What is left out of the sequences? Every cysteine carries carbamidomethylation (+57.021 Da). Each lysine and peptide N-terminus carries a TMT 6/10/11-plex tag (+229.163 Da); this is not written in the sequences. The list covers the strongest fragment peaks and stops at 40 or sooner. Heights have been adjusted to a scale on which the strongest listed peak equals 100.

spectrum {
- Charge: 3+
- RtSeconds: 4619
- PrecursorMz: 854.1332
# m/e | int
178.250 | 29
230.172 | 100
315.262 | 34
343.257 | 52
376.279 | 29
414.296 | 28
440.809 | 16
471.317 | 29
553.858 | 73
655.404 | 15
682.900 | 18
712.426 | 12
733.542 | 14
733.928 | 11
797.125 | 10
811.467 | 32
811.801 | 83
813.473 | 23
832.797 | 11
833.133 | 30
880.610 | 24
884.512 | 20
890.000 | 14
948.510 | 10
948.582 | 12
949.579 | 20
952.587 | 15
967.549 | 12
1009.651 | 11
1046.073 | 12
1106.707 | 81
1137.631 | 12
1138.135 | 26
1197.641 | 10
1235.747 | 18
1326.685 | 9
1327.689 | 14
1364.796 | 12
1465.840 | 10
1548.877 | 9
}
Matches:
1. LAGM[Oxidation]TGTAM[Oxidation]TEEPEFKK - 99%
Backbone bonds with an ion: 12 of 16; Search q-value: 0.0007; Source protein: Protein translocase subunit SecA (secA, Q24MT3); Species: Desulfitobacterium hafniense; Measured neutral mass: 2559.378 Da; Order not fixed by the main ion series: M4-A8
Fragment assignments: y1 = 376.279, y2 = 733.542, y3 = 880.610, y3^2+ = 440.809, y4 = 1009.651, y5 = 1106.707, y5^2+ = 553.858, y6 = 1235.747, y7 = 1364.796, y7^2+ = 682.900, y8 = 1465.840, b1 = 343.257, b2 = 414.296, b3 = 471.317, b8 = 948.510, y9-64 = 1548.877, b5-64 = 655.404, b6-64 = 712.426, b7-64 = 813.473, b8-64 = 884.512, a1 = 315.262, precursor-64^3+ = 832.797, tag ion = 230.172, precursor-64^3+ M+1 = 833.133

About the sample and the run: Species of origin: Desulfitobacterium hafniense DCB-2. Conditions of this sample: strain: DCB-2; material: cells; extract: OFF-Gel peptide fraction; fraction: 03. Proteins were proteolysed with trypsin. The fragmentation method was HCD, and the measurements were made on Orbitrap Fusion Lumos.